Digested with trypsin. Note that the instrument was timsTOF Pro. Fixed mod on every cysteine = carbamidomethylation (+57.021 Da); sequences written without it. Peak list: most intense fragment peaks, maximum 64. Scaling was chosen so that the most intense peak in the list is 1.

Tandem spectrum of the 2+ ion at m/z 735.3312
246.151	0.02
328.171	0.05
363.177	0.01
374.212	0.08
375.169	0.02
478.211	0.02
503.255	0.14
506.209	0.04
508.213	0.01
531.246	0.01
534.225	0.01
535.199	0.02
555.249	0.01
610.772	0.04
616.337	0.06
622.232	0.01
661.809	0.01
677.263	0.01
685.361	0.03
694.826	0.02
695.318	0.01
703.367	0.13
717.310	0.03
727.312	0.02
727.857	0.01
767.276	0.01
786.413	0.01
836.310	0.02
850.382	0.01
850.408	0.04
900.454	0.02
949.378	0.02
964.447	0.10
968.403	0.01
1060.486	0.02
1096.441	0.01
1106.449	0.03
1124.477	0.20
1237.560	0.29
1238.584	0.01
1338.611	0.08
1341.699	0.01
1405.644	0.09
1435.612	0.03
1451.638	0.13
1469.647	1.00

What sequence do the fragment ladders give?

Charge 2+ and m/z 735.3312 put the neutral mass of the precursor at 1468.648 Da.

y series read C-terminus first; origin at water plus a proton (19.018):
y2 246.151: +227.133 = maybe A + R, or L/I + N, or Q + V; order not shown
y(n) 374.212: +128.061 = maybe Q, or A + G; order not shown
y(n) 503.255: +129.043 = E
y(n) 616.337: +113.082 = L/I
y(n) 703.367: +87.030 = S
y(n) 850.408: +147.041 = M(+15.99)
y(n) 964.447: +114.039 = N
y(n) 1124.477: +160.030 = C(+57.02)
y(n) 1237.560: +113.083 = L/I
y(n) 1338.611: +101.051 = T
Last y ion to whole peptide (MH+): 131.04 = M

b ladder as read from the N-terminus, with a proton (1.007) as the base:
b(n) 506.209: +505.202 = a gap (residues unknown)
b(n) 767.276: +261.067 = maybe C(+57.02) + T, or M(+15.99) + N; order not shown
b(n) 1096.441: +329.165 = a gap (residues unknown)

Together the steps give MTLCNM[Oxidation]SLE<128.061><227.133>, with each open stretch written as its mass. Each L may be isoleucine.

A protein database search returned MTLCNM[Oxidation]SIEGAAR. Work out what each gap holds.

GA weighs 128.059, for the gap of 128.061.
AR weighs 227.138, for the gap of 227.133.
Calculated mass 1468.647 Da; observed 1468.648 Da.

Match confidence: very high, 99%
Fragment assignments: [(246.151, "y2+"), (328.171, "b3-H2O+"), (374.212, "y4+"), (375.169, "internal-TLC"), (478.211, "a4+"), (503.255, "y5+"), (506.209, "b4+"), (535.199, "internal-LCNM[Oxidation]"), (610.772, "y11-NH3++"), (616.337, "y6+"), (685.361, "y7-H2O+"), (703.367, "y7+"), (767.276, "b6+"), (836.310, "b7-H2O+"), (850.408, "y8+"), (900.454, "y9-CH4SO+"), (949.378, "b8-H2O+"), (964.447, "y9+"), (1096.441, "b9+"), (1124.477, "y10+"), (1237.560, "y11+"), (1338.611, "y12+"), (1469.647, "parent+")]